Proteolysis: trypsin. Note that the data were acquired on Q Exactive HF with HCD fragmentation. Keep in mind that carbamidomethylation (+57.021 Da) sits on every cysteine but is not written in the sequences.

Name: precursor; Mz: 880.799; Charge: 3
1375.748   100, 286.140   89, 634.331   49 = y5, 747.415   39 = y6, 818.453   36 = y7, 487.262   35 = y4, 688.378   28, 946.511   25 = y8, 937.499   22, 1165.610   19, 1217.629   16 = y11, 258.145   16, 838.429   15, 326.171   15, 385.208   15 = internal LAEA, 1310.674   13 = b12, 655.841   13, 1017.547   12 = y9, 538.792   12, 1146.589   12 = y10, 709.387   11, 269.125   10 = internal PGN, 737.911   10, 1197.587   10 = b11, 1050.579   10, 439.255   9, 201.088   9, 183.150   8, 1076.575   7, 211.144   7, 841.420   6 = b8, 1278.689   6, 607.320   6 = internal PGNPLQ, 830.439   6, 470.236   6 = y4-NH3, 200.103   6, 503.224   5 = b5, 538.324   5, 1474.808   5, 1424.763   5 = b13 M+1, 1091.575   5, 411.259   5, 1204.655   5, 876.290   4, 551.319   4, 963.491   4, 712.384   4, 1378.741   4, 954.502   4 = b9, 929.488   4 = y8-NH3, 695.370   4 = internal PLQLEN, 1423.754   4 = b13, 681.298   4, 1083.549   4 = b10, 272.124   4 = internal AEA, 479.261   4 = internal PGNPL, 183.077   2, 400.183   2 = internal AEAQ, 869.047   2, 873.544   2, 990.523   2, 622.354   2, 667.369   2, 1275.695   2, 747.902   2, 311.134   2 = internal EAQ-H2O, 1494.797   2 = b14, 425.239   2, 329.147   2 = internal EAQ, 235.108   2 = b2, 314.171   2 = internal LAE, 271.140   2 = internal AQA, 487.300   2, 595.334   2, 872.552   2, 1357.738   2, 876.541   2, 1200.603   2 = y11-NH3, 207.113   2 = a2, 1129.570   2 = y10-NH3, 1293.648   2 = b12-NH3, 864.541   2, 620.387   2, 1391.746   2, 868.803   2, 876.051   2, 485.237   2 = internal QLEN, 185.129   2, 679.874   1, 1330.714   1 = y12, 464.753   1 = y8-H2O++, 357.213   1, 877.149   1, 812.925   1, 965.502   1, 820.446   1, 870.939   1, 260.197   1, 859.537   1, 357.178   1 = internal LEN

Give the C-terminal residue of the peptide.
Arginine, R.

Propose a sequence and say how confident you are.
YAPGNPLQLENLLAEAQAIFPNTR, probability 0.99

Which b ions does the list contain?
b2, b5, b8, b9, b10, b11, b12, b13 and b14.

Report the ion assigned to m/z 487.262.
The ion at m/z 487.262 is y4, corresponding to the last 4 residues (PNTR), charge 1+.

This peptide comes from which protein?
Ribonuclease Z (rnz, Q55132), residues 274 to 297.